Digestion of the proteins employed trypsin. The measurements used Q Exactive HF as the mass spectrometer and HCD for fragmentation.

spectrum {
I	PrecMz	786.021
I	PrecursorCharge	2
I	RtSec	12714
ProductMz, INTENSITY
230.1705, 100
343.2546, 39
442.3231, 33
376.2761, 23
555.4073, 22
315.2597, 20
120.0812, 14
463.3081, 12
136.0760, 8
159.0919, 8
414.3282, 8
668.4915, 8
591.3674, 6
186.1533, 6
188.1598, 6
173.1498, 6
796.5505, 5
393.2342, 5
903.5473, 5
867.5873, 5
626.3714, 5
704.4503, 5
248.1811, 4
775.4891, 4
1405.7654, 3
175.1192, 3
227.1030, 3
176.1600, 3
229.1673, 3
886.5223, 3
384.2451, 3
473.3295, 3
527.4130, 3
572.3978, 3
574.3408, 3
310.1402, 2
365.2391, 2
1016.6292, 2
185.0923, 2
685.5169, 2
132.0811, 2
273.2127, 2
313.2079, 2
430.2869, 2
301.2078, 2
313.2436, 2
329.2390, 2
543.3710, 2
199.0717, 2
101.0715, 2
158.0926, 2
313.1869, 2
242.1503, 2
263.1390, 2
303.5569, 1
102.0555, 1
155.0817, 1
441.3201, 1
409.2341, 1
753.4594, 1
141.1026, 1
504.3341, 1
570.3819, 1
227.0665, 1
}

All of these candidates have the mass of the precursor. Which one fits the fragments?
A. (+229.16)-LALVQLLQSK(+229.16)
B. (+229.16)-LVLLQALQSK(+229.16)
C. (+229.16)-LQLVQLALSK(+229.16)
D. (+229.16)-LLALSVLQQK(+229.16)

Answer B: (+229.16)-LVLLQALQSK(+229.16).

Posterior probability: 0.99
Ion assignments: 101.0715 (immonium Q), 230.1705 (whole tag), 242.1503 (int(LQ)), 313.1869 (int(LQA)), 315.2597 (a1), 343.2546 (b1), 376.2761 (y1), 414.3282 (a2), 442.3231 (b2), 463.3081 (y2), 527.4130 (a3), 555.4073 (b3), 574.3408 (y3-NH3), 591.3674 (y3), 668.4915 (b4), 704.4503 (y4), 775.4891 (y5), 796.5505 (b5), 867.5873 (b6), 886.5223 (y6-NH3), 903.5473 (y6), 1016.6292 (y7)